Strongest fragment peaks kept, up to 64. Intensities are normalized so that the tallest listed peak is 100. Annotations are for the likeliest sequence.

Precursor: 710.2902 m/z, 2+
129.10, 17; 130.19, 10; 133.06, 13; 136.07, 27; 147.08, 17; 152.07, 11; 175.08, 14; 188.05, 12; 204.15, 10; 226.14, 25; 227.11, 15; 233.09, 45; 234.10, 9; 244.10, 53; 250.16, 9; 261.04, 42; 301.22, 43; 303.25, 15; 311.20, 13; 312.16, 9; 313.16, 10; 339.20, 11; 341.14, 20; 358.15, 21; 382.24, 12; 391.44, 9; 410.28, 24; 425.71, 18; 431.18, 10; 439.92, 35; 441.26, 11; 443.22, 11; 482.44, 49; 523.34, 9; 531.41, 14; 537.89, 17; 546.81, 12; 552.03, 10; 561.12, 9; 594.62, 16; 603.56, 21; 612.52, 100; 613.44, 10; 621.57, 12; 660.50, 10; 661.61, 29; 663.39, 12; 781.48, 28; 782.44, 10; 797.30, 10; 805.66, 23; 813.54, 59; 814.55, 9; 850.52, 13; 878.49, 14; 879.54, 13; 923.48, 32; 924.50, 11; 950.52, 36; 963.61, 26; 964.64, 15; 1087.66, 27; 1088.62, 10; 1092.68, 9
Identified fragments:
- 147.08: y1 +K
- 204.15: y2 +G
- 301.22: y3 +P
- 261.04: b2 +ME
- 129.10: y1-H2O
- 441.26: y5-H3PO4
- 781.48: y8-H3PO4
- 443.22: b4-H3PO4
- 233.09: a2
- 661.61: parent-H3PO4²⁺
Sequences that fit:
* MELS(ph)PSRAS(ph)PGK	moderate, 75%
* MELS(ph)PS(ph)RASPGK	very low, 25%
Protein: Palmdelphin (Palmd, Q9JHU2)

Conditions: The sample originates from Mus musculus. Measurements were performed with Orbitrap Fusion Lumos as the instrument. Fragment masses are of low resolution, good to about 0.5 m/z.